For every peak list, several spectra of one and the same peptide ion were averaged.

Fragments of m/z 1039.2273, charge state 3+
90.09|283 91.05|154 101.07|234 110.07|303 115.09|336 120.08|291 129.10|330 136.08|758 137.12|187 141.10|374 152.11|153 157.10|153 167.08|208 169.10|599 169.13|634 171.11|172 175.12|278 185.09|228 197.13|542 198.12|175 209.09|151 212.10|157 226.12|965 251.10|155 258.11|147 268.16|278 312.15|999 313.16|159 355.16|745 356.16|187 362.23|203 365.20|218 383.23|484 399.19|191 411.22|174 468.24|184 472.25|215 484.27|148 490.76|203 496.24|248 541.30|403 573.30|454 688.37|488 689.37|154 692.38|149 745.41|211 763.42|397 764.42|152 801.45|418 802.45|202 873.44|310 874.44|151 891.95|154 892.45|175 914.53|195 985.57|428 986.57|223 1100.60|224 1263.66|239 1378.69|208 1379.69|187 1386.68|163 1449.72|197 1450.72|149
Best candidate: AGGK[Trimethyl]TQTA[Trimethyl]PVATPQELADYDAIIFGTPTR[Trimethyl]
Reliability: 0.60
Other candidates: none
Peak assignments:
- 136.08: imm. Y
- 573.30: y5
- 129.10: b2
- 120.08: imm. F
- 1263.66: b24-NH3²⁺ or b24-H2O²⁺
- 101.07: a2

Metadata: Organism(s): Escherichia coli. Fragmentation technique: HCD. Fragment tolerance: 0.5 m/z.